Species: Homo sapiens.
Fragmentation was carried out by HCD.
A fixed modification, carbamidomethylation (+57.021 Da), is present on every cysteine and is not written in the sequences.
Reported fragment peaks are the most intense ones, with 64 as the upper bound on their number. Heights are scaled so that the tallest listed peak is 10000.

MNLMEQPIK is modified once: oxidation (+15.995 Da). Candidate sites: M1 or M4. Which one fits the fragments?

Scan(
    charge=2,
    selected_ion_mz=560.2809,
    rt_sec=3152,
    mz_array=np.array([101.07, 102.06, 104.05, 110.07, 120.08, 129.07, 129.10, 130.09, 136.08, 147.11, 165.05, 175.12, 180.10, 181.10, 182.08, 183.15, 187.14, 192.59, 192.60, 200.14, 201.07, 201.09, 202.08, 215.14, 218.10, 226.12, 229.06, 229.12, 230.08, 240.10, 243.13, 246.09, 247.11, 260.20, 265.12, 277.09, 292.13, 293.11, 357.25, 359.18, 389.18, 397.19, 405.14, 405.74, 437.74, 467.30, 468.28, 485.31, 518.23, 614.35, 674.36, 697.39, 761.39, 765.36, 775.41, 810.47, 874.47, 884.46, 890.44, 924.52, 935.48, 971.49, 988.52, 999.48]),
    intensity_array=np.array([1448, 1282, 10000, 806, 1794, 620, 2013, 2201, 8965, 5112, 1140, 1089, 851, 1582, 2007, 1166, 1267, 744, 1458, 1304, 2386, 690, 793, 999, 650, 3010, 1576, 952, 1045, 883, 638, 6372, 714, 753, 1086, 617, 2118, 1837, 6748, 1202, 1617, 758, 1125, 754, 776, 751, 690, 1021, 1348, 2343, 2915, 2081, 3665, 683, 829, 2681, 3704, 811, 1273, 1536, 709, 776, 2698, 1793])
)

Site = M4; peptide = MNLM(ox)EQPIK. The fragment evidence, b(2) at 246.09, y(6) at 761.39 and y(7) at 874.47, agrees with M4 but not with M1.

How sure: 0.99
Explained peaks:
- 101.07: imm(Q)
- 102.06: imm(E)
- 104.05: imm(M)
- 129.10: y(1)-H2O
- 130.09: y(1)-NH3
- 147.11: y(1)
- 218.10: a(2)
- 226.12: internal QP
- 229.06: b(2)-NH3
- 246.09: b(2)
- 260.20: y(2)
- 277.09: internal M(ox)E
- 357.25: y(3)
- 359.18: b(3)
- 405.14: internal M(ox)EQ
- 405.74: y(7)-CH4SO^2+
- 437.74: y(7)^2+
- 467.30: y(4)-H2O
- 468.28: y(4)-NH3
- 485.31: y(4)
- 518.23: internal LM(ox)EQ
- 614.35: y(5)
- 697.39: y(6)-CH4SO
- 761.39: y(6)
- 810.47: y(7)-CH4SO
- 874.47: y(7)
- 924.52: y(8)-CH4SO
- 971.49: y(8)-NH3
- 988.52: y(8)